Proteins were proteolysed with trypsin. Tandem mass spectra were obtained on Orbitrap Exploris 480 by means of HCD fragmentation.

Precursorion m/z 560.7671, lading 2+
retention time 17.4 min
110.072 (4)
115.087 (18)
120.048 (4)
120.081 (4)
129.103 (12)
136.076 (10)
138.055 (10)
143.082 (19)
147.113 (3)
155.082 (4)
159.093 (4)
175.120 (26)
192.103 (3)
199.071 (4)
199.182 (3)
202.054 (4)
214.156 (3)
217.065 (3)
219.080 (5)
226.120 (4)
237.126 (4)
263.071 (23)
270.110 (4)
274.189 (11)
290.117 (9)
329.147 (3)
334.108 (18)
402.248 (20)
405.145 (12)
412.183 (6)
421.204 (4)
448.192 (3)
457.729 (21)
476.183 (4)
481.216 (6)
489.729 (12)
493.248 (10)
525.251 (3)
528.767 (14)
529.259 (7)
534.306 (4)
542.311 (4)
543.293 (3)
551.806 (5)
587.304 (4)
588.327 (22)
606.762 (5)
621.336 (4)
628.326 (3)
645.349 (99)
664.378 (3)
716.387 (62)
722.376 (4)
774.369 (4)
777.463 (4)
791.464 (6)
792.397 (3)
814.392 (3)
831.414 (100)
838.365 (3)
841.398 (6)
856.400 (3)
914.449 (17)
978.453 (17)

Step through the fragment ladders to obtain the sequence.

For the precursor at m/z 560.7671 in charge state 2+, the neutral mass is 1119.520 Da.

Start at 19.018 (water plus a proton) and follow the y series from the C-terminus:
y1 175.120: +156.102 = R
y2 274.189: +99.069 = V
y3 402.248: +128.059 = Q
y4 588.327: +186.079 = W
y5 645.349: +57.022 = G
y6 716.387: +71.038 = A
y7 831.414: +115.027 = D
y8 978.453: +147.039 = M(+15.99)
What is left from the last y ion to MH+: 142.07 = a gap consistent with A + A

The b ladder begins at 1.007 (a proton) and is read from the N-terminus:
b2 143.082: +142.075 = a gap consistent with A + A
b3 290.117: +147.035 = M(+15.99)
b4 405.145: +115.028 = D
b5 476.183: +71.038 = A

Result: [142.075]M[Oxidation]DAGWQVR, incomplete where a mass is shown.

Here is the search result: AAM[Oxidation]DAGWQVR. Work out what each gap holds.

AA weighs 142.074, for the gap of 142.075.
The peptide's calculated mass is 1119.513 Da.

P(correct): 99%
Assignments:
175.12 → y1+
274.19 → y2+
402.25 → y3+
588.33 → y4+
645.35 → y5+
716.39 → y6+
831.41 → y7+
978.45 → y8+
489.73 → y8++
525.25 → y9++
143.08 → b2+
290.12 → b3+
405.15 → b4+
476.18 → b5+
628.33 → y5-NH3+
814.39 → y7-NH3+
914.45 → y8-CH4SO+
457.73 → y8-CH4SO++
481.22 → y8-NH3++
493.25 → y9-CH4SO++
226.12 → b3-CH4SO+
412.18 → b5-CH4SO+
115.09 → a2+
528.77 → p-CH4SO++
219.08 → internal AM[Oxidation]
263.07 → internal M[Oxidation]D
334.11 → internal AM[Oxidation]D
159.09 → immonium W